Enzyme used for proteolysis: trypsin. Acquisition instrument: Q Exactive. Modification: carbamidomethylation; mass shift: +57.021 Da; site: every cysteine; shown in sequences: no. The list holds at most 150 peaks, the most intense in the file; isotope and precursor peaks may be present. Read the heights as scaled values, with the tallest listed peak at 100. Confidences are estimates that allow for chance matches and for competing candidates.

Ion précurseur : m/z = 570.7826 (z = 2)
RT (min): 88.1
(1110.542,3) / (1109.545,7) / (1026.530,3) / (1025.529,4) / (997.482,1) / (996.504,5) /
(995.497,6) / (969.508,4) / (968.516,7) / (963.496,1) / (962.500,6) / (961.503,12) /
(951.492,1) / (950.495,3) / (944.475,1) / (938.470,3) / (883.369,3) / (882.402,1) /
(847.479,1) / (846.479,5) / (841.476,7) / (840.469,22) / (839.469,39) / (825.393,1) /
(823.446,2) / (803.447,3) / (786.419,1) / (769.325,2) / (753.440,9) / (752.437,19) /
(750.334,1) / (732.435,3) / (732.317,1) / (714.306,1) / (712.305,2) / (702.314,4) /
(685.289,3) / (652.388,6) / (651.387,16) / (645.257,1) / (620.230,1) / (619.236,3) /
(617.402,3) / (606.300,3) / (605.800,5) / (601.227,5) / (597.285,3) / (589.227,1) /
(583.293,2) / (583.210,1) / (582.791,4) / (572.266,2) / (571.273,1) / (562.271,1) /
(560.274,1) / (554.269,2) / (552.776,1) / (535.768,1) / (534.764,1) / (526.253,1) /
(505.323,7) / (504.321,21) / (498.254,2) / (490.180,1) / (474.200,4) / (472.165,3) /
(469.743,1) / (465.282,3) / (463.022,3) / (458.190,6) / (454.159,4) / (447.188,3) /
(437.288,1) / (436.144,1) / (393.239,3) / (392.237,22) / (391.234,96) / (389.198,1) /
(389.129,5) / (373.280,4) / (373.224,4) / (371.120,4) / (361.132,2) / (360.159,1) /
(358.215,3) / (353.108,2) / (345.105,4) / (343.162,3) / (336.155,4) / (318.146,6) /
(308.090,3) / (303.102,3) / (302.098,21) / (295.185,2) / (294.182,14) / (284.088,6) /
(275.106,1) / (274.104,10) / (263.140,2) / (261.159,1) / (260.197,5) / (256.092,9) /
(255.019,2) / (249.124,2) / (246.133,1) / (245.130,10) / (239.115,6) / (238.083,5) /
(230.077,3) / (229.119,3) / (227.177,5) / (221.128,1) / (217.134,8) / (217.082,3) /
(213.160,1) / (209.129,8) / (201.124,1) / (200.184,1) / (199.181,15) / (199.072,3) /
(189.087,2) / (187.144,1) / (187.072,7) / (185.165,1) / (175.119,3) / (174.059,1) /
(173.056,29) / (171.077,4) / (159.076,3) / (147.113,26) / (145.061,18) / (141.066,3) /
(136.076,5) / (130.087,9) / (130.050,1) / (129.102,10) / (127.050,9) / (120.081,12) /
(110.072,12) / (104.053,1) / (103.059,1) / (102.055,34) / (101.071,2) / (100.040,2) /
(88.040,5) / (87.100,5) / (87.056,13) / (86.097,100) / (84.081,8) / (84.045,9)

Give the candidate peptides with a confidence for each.
N[Deamidated]GESTFLPFK
Probability: 99%
Close rivals: -

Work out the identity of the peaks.
imm E-H2O 84.045
imm K-NH3 84.081
imm L/I 86.097
imm L/I isotope 87.100
a1+ 88.040
imm E 102.055
imm E isotope 103.059
imm F 120.081
y1-H2O+ 129.102
y1-NH3+ 130.087
a2+ 145.061
y1+ 147.113
internal GE-CO 159.076
internal ST-H2O 171.077
b2+ 173.056
b2+ isotope 174.059
internal GE 187.072
internal ST 189.087
internal ES-H2O 199.072
internal ES 217.082
internal PF-CO 217.134
internal TF-CO 221.128
internal PF 245.130
internal PF isotope 246.133
internal TF 249.124
internal FL 261.159
a3+ 274.104
a3+ isotope 275.106
b3-H2O+ 284.088
y2+ 294.182
y2+ isotope 295.185
b3+ 302.098
b3+ isotope 303.102
internal STF-H2O 318.146
internal STF 336.155
internal FLP 358.215
b4-H2O+ 371.120
y3-H2O+ 373.224
b4+ 389.129
y3+ 391.234
y3+ isotope 392.237
y3+ 2nd isotope 393.239
b5-H2O+ 472.165
b5+ 490.180
y4+ 504.321
y4+ isotope 505.323
p-NH3++ 562.271
b6-H2O+ 619.236
y5+ 651.387
y5+ isotope 652.388
b7-H2O+ 732.317
b7+ 750.334
y6+ 752.437
y6+ isotope 753.440
y7+ 839.469
y7+ isotope 840.469
y7+ 2nd isotope 841.476
y8-H2O+ 950.495
y8-H2O+ isotope 951.492
y8+ 968.516
y9+ 1025.529
y9+ isotope 1026.530

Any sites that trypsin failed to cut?
There are none.

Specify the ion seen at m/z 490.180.
That's b5+ at m/z 490.180, in other words the first 5 residues (NGEST), charge 1+.

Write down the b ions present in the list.
b2, b3, b4, b5 and b7.